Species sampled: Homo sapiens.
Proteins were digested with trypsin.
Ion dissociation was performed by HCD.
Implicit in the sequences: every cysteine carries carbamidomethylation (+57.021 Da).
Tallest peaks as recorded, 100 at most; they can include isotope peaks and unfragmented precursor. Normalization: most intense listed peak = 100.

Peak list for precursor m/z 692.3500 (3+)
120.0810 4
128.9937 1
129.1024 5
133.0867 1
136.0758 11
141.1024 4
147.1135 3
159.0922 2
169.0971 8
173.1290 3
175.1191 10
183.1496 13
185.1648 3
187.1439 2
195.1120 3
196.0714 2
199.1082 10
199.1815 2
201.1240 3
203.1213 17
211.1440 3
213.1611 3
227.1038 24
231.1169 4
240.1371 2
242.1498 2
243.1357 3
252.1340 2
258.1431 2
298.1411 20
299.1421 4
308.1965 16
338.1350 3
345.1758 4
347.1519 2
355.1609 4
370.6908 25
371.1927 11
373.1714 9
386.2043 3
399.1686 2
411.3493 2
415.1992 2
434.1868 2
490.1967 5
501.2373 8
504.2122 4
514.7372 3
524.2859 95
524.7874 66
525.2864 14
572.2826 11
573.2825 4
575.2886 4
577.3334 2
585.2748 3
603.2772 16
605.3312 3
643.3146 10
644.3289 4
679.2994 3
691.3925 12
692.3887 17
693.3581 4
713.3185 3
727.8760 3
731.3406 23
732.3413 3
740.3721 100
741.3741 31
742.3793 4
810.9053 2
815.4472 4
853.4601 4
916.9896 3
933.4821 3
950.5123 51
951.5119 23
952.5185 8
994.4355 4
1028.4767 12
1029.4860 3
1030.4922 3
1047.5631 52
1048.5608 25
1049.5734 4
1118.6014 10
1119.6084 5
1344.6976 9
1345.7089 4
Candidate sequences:
1) MVDSGIQPEAPPLPAAYYR (prob. 99%)
Mass error: +4.2 ppm | Explained intensity: 86% | Precursor neutral mass: 2074.028 Da | Order taken from the database: M1-V2, D3-G5, P8-E9, A16-Y18
Labelled peaks:
- y6, 740.3721
- y9++, 524.2859
- y9++ isotope, 524.7874
- y9, 1047.5631
- y8, 950.5123
- y6 isotope, 741.3741
- y9 isotope, 1048.5608
- y6++, 370.6908
- int(PE), 227.1038
- y8 isotope, 951.5119
- b7, 731.3406
- int(PEA), 298.1411
- a2, 203.1213
- int(PPL), 308.1965
- b6, 603.2772
- y9++ 2nd isotope, 525.2864
- int(PL-CO), 183.1496
- b10, 1028.4767
- imm Y, 136.0758
- y4, 572.2826
- y6++ isotope, 371.1927
- int(PE-CO), 199.1082
- y5, 643.3146
- y1, 175.1191
- y10, 1118.6014
- y12, 1344.6976
- int(DSGI), 373.1714
- int(AP), 169.0971
- y8 2nd isotope, 952.5185
- b5, 490.1967
- y10 isotope, 1119.6084
- y7, 853.4601
- y6 2nd isotope, 742.3793
- y12 isotope, 1345.7089
- a6, 575.2886
- int(AP-CO), 141.1024
- b2, 231.1169
- int(PEA) isotope, 299.1421
- y9 2nd isotope, 1049.5734
- y4 isotope, 573.2825
- int(QPE), 355.1609
- b7 isotope, 732.3413
- b6-H2O, 585.2748
- int(PL), 211.1440
- int(SGIQ), 386.2043
- y13-H2O++, 727.8760
- b10 2nd isotope, 1030.4922
- int(PP), 195.1120
- b10 isotope, 1029.4860
- y8-NH3, 933.4821
- int(PEAPPL), 605.3312
- int(SGI), 258.1431
- int(IQ), 242.1498
- int(PAA), 240.1371